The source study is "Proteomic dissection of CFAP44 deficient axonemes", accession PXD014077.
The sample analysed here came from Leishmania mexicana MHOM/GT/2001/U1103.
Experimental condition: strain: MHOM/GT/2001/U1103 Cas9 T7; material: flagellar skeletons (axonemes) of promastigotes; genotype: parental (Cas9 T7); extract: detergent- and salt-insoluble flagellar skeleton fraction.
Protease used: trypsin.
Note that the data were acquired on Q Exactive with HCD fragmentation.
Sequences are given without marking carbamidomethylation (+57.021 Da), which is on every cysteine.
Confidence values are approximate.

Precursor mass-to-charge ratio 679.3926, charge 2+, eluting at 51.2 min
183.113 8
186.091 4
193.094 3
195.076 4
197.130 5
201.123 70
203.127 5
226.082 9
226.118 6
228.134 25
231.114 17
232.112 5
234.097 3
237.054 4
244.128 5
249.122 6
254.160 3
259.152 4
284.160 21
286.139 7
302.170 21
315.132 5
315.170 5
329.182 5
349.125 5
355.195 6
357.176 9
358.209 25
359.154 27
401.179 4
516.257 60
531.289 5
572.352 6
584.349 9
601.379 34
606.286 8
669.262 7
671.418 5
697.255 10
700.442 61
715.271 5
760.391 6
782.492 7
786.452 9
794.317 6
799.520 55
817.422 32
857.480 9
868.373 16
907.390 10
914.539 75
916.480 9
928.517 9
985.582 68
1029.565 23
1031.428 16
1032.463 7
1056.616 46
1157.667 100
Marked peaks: y5 at 601.379; y6 +V at 700.442; y7 +V at 799.520; y8 +D at 914.539; y9 +A at 985.582; y10 +A at 1056.616; y11 +T at 1157.667; b2 +TV at 201.123; b3 +T at 302.170; y5-NH3 at 584.349; y7-NH3 at 782.492; b2-H2O at 183.113; b3-H2O at 284.160; b4-H2O at 355.195; internal TAA-H2O at 226.118; internal TAA at 244.128; internal ADV at 286.139; internal AADV at 357.176; internal TAAD at 359.154
Best hit: TVTAADVVNALRK, confident
PTMs: none; Elemental formula: C58H104N18O19; Monoisotopic mass: 1356.7725 Da; Neutral mass: 1356.771 Da